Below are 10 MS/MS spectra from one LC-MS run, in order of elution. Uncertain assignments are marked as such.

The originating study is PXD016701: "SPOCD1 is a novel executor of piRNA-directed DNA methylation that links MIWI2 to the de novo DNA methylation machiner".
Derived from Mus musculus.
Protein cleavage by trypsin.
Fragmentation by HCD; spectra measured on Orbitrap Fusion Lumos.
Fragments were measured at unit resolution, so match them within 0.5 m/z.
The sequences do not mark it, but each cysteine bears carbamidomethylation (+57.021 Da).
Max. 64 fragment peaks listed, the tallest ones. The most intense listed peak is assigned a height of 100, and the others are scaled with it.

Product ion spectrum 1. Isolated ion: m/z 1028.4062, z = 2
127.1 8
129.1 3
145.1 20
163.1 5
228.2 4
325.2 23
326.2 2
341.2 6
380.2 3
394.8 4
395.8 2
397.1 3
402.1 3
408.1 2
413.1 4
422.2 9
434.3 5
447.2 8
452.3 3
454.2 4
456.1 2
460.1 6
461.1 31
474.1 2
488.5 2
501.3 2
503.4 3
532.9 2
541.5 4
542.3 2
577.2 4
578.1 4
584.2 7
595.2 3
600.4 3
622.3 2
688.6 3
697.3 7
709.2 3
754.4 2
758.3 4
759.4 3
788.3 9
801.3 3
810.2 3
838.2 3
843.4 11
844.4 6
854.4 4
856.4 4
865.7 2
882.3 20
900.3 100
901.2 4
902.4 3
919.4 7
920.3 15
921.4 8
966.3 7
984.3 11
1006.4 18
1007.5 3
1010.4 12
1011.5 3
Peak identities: none
Peptide call: no peptide assigned

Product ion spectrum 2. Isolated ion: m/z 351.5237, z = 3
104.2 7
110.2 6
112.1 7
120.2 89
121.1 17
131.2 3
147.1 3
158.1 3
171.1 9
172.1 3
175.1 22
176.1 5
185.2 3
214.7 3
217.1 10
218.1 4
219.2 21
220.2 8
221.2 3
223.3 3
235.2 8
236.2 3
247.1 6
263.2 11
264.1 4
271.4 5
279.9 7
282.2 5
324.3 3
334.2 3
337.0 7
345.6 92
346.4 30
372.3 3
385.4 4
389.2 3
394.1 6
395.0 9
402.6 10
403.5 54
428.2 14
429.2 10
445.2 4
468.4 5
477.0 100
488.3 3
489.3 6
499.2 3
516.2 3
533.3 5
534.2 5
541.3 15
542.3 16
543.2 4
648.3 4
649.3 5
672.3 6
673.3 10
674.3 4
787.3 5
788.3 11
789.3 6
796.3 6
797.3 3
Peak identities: none
Peptide call: none found

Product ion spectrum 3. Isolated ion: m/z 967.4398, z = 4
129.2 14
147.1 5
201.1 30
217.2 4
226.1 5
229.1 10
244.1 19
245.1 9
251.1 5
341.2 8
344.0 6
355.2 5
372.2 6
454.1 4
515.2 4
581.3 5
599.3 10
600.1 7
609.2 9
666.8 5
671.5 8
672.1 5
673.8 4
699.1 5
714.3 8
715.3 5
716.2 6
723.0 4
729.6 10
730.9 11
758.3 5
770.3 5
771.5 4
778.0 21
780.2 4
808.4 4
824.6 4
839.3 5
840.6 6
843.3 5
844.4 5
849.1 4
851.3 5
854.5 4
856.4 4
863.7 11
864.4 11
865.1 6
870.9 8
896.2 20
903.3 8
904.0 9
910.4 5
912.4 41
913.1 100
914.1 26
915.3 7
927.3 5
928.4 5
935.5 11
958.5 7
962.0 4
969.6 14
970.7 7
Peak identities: none
Peptide call: no peptide assigned

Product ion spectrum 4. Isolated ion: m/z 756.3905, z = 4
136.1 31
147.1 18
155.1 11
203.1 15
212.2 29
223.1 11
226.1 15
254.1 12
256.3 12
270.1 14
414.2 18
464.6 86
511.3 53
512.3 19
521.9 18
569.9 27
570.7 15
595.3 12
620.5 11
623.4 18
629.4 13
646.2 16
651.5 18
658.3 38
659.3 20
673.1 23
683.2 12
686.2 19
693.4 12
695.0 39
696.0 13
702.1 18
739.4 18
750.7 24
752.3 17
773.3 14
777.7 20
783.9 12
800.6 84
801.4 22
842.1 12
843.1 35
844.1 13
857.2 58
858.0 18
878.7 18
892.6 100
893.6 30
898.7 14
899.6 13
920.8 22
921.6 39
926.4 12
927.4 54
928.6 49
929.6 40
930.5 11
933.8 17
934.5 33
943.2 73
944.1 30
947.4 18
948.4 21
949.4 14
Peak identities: none
Peptide call: no reliable match

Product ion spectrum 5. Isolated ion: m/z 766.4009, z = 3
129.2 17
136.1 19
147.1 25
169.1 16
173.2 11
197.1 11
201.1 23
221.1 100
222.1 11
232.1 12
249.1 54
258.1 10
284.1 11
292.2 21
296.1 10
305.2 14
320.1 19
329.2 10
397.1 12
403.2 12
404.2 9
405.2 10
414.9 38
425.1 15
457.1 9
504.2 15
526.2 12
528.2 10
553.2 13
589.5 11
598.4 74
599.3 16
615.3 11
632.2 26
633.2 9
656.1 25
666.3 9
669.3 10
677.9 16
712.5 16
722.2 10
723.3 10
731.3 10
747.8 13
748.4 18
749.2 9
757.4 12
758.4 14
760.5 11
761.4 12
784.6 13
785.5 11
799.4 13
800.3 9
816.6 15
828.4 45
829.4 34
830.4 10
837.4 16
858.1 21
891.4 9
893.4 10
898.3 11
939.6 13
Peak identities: none
Peptide call: no reliable match

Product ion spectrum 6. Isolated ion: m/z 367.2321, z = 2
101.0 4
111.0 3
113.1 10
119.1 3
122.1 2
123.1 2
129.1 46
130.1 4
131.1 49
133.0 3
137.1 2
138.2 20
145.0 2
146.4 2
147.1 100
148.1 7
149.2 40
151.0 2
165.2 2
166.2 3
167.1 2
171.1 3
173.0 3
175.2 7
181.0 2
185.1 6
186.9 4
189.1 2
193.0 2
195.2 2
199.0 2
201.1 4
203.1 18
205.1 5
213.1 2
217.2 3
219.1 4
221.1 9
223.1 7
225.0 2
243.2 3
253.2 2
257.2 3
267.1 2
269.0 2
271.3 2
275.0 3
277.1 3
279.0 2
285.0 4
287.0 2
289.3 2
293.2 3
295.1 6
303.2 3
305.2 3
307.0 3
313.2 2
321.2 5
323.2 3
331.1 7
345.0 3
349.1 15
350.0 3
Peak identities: 147.1 [y1]; 305.2 [y3]; 257.2 [b2]; 129.1 [y1-H2O]
Peptide call: KKTATGK, probability 35%

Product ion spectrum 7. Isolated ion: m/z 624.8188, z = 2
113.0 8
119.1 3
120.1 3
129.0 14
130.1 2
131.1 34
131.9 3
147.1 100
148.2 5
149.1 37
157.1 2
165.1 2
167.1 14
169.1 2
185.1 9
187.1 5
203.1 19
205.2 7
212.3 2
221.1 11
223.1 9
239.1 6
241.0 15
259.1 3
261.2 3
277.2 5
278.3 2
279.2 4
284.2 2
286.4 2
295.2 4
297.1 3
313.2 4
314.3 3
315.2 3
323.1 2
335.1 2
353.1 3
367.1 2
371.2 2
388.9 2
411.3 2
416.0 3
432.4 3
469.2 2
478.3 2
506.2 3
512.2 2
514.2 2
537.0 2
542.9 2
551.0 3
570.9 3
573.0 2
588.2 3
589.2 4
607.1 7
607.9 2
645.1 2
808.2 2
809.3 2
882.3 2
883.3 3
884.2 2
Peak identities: 147.1 [y1]; 261.2 [y2]; 315.2 [b2]; 129.0 [y1-H2O]; 371.2 [y3-H2O]; 297.1 [b2-H2O]
Peptide call: WKAQSTSAQNK, probability 65%

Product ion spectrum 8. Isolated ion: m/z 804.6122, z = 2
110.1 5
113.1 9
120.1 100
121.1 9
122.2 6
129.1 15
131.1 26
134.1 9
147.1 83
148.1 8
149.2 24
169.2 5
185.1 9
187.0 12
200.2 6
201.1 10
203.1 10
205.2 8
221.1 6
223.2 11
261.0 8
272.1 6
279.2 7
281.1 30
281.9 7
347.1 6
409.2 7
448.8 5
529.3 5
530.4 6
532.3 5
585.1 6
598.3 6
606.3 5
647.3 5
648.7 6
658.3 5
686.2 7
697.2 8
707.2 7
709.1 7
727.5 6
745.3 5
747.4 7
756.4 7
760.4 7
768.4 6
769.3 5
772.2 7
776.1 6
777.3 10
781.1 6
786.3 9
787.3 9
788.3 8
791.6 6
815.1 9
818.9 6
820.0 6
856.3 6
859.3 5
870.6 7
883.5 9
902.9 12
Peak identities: none
Peptide call: no reliable match

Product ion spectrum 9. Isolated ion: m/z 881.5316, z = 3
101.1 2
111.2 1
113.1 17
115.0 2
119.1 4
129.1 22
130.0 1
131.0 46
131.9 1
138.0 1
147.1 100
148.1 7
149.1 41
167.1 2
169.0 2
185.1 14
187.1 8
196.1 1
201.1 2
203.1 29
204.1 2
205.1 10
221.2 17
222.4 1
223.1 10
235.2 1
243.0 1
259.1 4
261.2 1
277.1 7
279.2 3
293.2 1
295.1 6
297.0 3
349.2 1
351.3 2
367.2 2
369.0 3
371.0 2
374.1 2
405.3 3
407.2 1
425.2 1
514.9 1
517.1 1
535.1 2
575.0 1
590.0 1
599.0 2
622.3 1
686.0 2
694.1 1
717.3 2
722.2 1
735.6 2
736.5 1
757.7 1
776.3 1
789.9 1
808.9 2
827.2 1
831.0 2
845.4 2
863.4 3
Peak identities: none
Peptide call: not identified

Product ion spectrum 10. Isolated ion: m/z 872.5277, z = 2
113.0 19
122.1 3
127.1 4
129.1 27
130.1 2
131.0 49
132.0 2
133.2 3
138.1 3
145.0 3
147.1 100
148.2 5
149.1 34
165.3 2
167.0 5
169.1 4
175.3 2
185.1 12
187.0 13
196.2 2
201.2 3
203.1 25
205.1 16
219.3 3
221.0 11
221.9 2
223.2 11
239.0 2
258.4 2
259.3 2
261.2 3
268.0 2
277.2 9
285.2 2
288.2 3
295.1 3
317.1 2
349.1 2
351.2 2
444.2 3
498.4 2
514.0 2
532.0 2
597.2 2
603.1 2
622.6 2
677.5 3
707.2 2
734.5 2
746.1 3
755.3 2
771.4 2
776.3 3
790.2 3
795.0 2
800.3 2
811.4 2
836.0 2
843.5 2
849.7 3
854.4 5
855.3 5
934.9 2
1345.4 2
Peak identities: none
Peptide call: unidentified